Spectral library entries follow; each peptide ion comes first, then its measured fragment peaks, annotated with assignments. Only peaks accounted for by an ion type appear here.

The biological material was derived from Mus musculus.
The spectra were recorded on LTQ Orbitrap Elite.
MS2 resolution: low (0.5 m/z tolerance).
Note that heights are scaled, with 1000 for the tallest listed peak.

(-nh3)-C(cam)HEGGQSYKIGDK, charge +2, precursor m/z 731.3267
	mass_to_charge:253.20, int:293, annotation:a2
	mass_to_charge:280.92, int:370, annotation:b2
	mass_to_charge:319.14, int:328, annotation:y3
	mass_to_charge:410.08, int:381, annotation:b3
	mass_to_charge:414.28, int:89, annotation:y4-H2O
	mass_to_charge:432.18, int:407, annotation:y4
	mass_to_charge:467.12, int:166, annotation:b4
	mass_to_charge:524.29, int:171, annotation:b5
	mass_to_charge:560.38, int:171, annotation:y5
	mass_to_charge:652.20, int:467, annotation:b6
	mass_to_charge:653.40, int:98, annotation:b6 13C
	mass_to_charge:658.63, int:397, annotation:b12²⁺
	mass_to_charge:722.42, int:1000, annotation:prec-H2O²⁺
	mass_to_charge:739.39, int:147, annotation:b7
	mass_to_charge:810.52, int:372, annotation:y7
	mass_to_charge:884.30, int:408, annotation:b8-H2O
	mass_to_charge:885.20, int:108, annotation:b8-H2O 13C
	mass_to_charge:1052.77, int:526, annotation:y10
	mass_to_charge:1053.74, int:215, annotation:y10 13C
	mass_to_charge:1125.58, int:276, annotation:b10-H2O
	mass_to_charge:1126.69, int:166, annotation:b10-H2O 13C
	mass_to_charge:1143.61, int:122, annotation:b10
Chance of being right: 0.99